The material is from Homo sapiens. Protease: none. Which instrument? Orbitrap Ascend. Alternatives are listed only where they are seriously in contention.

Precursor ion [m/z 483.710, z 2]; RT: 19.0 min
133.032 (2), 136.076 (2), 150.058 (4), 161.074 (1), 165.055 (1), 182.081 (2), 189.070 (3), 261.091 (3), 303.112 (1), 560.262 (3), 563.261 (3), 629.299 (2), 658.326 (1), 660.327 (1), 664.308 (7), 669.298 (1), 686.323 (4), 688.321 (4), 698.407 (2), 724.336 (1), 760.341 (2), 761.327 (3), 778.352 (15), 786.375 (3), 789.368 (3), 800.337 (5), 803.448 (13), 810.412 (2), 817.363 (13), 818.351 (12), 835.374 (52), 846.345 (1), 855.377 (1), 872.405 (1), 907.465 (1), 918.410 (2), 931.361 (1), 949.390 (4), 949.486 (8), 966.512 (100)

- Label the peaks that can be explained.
  835.374	y7
778.352	y6
817.363	b7
818.351	y7-NH3
664.308	y5
800.337	b7-NH3
688.321	b6
150.058	y1
189.070	b2
563.261	y4
789.368	a7
261.091	y2-H2O
560.262	b5
761.327	y6-NH3
760.341	y6-H2O
161.074	a2
303.112	b3
660.327	a6

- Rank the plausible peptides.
  MGNTRQEM
Certainty: confident
Other contenders: none close